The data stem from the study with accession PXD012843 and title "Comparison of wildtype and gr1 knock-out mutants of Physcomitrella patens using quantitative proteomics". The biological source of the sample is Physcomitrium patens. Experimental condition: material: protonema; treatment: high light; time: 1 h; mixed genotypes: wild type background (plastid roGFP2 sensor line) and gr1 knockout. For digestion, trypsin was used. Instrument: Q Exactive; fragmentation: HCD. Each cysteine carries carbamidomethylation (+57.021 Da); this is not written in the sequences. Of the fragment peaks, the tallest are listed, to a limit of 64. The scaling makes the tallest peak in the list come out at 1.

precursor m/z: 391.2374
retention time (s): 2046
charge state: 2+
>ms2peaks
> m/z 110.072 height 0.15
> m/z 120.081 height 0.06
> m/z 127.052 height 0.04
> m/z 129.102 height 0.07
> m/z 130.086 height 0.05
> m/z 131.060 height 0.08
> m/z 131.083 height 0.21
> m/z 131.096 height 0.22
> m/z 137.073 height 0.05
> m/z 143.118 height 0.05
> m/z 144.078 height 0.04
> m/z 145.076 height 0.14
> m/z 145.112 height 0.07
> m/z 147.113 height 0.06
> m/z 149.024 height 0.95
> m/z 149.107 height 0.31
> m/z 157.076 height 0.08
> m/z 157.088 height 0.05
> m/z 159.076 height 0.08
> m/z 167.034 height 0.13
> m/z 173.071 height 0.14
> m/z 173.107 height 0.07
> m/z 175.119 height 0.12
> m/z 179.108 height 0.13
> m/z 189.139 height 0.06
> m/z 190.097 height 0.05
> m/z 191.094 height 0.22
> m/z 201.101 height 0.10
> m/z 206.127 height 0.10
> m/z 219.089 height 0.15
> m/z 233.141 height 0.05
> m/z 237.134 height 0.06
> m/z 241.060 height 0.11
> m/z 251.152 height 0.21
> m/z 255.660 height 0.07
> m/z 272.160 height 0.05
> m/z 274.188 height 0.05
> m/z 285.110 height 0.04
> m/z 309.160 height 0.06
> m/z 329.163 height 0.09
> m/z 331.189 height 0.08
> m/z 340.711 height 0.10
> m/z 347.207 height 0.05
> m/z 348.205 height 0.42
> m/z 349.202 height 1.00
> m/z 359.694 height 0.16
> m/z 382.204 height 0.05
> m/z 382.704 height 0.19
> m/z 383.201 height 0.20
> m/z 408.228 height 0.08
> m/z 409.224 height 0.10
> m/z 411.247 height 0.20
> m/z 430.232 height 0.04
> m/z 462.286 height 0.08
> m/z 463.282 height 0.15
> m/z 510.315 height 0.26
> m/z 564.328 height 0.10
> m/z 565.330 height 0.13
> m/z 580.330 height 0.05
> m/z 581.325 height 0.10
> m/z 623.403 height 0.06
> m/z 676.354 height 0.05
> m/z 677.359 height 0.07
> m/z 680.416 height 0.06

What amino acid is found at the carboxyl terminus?
Arginine, symbol R.

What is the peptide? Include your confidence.
TGIVHVR (99%)

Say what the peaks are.
175.119,y1
274.188,y2
411.247,y3
510.315,y4
255.660,y4(2+)
623.403,y5
680.416,y6
340.711,y6(2+)
159.076,b2
272.160,b3
131.083,a2
110.072,immonium H

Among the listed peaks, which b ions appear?
b2 and b3.

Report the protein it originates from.
Ribosomal protein (LOC112276879, A0A2K1IG67), residues 281 to 287; the same sequence is also encoded elsewhere (other genes: 1).

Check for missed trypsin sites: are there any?
Missed sites: 0.